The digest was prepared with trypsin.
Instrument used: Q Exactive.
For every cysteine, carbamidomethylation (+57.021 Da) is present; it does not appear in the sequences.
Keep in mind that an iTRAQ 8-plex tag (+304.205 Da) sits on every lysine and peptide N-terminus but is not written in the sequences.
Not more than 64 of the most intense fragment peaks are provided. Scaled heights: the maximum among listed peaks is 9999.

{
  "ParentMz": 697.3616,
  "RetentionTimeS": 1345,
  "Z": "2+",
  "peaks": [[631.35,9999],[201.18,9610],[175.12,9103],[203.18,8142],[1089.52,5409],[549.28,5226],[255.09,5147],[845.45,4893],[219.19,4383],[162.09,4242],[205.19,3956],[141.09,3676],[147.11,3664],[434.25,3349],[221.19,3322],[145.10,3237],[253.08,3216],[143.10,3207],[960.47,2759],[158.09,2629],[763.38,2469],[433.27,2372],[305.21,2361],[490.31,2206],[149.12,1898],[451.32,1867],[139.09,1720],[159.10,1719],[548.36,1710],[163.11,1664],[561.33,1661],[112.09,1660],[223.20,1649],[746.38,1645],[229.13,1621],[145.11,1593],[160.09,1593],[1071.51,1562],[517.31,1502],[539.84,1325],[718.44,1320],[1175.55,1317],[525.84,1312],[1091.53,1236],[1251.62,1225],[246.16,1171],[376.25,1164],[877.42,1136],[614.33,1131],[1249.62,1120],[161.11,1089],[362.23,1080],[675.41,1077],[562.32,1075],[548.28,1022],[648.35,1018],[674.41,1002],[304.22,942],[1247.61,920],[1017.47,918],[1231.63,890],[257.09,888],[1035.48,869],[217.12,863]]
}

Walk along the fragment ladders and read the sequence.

Precursor at m/z 697.3616 and 2+, hence neutral mass 1392.709 Da.

y ions in order from the C-terminus, measured from water plus a proton (19.018):
y1 175.12: +156.10 = R
y2 246.16: +71.04 = A
y ion 517.31: +271.15 = a gap that this step does not resolve
y ion 631.35: +114.04 = N
y ion 746.38: +115.03 = D
y ion 845.45: +99.07 = V
y ion 960.47: +115.02 = D
Last y -> MH+ (whole peptide): 433.25 = maybe E, after taking off the terminal +304.21

b ladder, starting at 1.007 for a proton, read from the N-terminus:
b1 434.25: +433.24 = maybe E, after taking off the terminal +304.21
b2 549.28: +115.03 = D
b3 648.35: +99.07 = V
b4 763.38: +115.03 = D
b5 877.42: +114.04 = N
b7 1035.48: +158.06 = a gap, perhaps A + S, or G + T
Remaining mass between the last b ion and MH+ - H2O: 340.23 = a gap that this step does not resolve

Between the cleavages of b 1035.48 and y 246.16, by the precursor mass: 113.08 = L/I

These steps get as far as <433.24>DVDN<158.06>LAR, leaving the gaps open. Any L could be I.

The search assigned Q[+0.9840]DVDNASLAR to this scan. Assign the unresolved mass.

The gap of 433.24 is [+304.2054]-Q[+0.9840], calculated 433.248.
The gap of 158.06 is AS, calculated 158.069.
The peptide's calculated mass is 1392.715 Da.

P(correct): 0.99
Explained peaks:
| m/z | ion |
|---|---|
| 112.09 | imm R-NH3 |
| 158.09 | y1-NH3 |
| 175.12 | y1 |
| 229.13 | y2-NH3 |
| 246.16 | y2 |
| 434.25 | b1 |
| 517.31 | y5 |
| 549.28 | b2 |
| 614.33 | y6-NH3 |
| 631.35 | y6 |
| 648.35 | b3 |
| 746.38 | y7 |
| 763.38 | b4 |
| 845.45 | y8 |
| 877.42 | b5 |
| 960.47 | y9 |
| 1017.47 | b7-H2O |
| 1035.48 | b7 |